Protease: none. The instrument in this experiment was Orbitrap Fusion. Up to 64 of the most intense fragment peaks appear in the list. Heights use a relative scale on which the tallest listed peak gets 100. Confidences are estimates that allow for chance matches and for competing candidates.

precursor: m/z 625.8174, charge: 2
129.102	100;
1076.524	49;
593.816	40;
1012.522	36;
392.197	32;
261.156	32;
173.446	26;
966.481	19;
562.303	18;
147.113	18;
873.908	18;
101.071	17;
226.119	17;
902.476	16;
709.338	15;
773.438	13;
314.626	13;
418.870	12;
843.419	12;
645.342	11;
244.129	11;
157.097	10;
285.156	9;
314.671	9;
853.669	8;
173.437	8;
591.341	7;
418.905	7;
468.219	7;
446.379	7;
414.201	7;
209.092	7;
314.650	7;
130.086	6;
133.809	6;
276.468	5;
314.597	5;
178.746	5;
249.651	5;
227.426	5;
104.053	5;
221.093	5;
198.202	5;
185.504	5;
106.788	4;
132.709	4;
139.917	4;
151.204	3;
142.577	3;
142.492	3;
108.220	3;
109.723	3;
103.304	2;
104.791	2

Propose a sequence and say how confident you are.
GVQEKM[+15.9949]GIMNK
Probability: 99%

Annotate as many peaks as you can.
101.071 imm. Q, 104.053 imm. M, 129.102 a2+, 130.086 y1-NH3+, 147.113 y1+, 157.097 b2+, 244.129 y2-NH3+, 261.156 y2+, 285.156 b3+, 392.197 y3+, 414.201 b4+, 562.303 y5+, 593.816 parent-CH4SO++, 645.342 y6-CH4SO+, 709.338 y6+, 773.438 y7-CH4SO+, 902.476 y8-CH4SO+, 966.481 y8+, 1076.524 y9-H2O+

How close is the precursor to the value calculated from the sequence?
Calculated m/z 625.8152 implies an error of +3.5 ppm.

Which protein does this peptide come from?
Apoptosis-stimulating of p53 protein 2 (TP53BP2, Q13625), residues 1049 to 1059.

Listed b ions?
b2, b3 and b4.

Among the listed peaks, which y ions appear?
y1, y2, y3, y5, y6 and y8.